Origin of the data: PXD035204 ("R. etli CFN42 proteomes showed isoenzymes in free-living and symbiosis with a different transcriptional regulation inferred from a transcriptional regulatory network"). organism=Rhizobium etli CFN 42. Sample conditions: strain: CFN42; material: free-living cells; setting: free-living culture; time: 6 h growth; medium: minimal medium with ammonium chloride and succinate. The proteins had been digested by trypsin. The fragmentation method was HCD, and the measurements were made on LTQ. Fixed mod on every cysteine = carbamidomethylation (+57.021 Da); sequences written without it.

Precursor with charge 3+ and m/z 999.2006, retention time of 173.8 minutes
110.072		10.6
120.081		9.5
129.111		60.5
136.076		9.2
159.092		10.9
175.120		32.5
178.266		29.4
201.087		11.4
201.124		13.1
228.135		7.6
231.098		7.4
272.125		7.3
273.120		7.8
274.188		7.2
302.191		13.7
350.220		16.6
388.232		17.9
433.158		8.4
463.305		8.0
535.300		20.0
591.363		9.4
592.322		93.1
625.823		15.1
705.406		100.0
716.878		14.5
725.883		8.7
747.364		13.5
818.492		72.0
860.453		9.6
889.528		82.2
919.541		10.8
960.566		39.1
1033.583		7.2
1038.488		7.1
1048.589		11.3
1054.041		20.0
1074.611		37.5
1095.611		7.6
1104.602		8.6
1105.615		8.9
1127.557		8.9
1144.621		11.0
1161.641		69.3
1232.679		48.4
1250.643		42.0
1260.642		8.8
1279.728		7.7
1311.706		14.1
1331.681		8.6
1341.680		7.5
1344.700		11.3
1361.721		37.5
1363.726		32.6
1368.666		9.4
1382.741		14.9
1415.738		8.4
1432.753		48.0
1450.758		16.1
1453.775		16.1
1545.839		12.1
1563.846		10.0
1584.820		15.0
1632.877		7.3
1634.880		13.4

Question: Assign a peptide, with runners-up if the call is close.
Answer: {"IVHLGAGGITESDISLAEASNAAIIGFNVR": "99%"}

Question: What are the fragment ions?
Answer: y1 = 175.120; y2 = 274.188; y3 = 388.232; y4 = 535.300; y5 = 592.322; y8 = 889.528; y9 = 960.566; y10 = 1074.611; y11 = 1161.641; y12 = 1232.679; y13 = 1361.721; y14 = 1432.753; y14^2 = 716.878; y15 = 1545.839; y16 = 1632.877; b3 = 350.220; b4 = 463.305; b6 = 591.363; b8 = 705.406; b9 = 818.492; b10 = 919.541; b11 = 1048.589; b13 = 1250.643; b13^2 = 625.823; b14 = 1363.726; b15 = 1450.758; b15^2 = 725.883; b16 = 1563.846; b17 = 1634.880; b22^2 = 1054.041; y11-17 = 1144.621; y13-17 = 1344.700; y14-17 = 1415.738; AE internal = 201.087; IS internal = 201.124; GGI internal = 228.135; TE internal = 231.098; AEA internal = 272.125; ASN internal = 273.120; TESD internal = 433.158; H immonium = 110.072; F immonium = 120.081

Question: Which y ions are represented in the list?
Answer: y1, y2, y3, y4, y5, y8, y9, y10, y11, y12, y13, y14, y15 and y16.